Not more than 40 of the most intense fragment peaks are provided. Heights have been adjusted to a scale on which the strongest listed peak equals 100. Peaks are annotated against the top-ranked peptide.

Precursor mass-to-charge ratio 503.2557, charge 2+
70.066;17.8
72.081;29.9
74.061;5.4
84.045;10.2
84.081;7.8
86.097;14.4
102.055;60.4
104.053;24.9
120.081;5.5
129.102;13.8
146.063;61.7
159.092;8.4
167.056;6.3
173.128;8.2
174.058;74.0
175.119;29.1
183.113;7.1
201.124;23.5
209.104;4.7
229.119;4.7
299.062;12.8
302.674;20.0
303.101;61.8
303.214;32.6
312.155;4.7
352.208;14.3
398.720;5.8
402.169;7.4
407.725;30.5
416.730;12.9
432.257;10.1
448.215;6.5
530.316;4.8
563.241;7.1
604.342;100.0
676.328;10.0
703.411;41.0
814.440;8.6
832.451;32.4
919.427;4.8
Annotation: 72.081 imm V; 74.061 imm T; 84.045 imm E-H2O; 84.081 imm K-NH3; 102.055 imm E; 104.053 imm M; 146.063 a1; 173.128 VT-CO internal; 174.058 b1; 175.119 y1; 183.113 VT-H2O internal; 201.124 VT internal; 229.119 EV internal; 302.674 y5^2; 303.101 b2; 303.214 y2; 352.208 y6^2; 402.169 b3; 407.725 y7-H2O^2; 416.730 y7^2; 432.257 y3; 604.342 y5; 703.411 y6; 814.440 y7-H2O; 832.451 y7
Best hit: [Acetyl]-MEVTAEKR
ID confidence: confident
Modifications: acetylation on the N-terminus
Mass error: +0.8 ppm
Bond coverage: 6 of 7

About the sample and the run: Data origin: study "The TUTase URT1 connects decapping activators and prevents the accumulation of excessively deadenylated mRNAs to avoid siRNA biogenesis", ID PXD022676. The sample comes from Nicotiana tabacum. Conditions of this sample: material: leaves; treatment: formaldehyde crosslinking; extract: anti-myc immunoprecipitation. What were the spectra measured on? Q Exactive.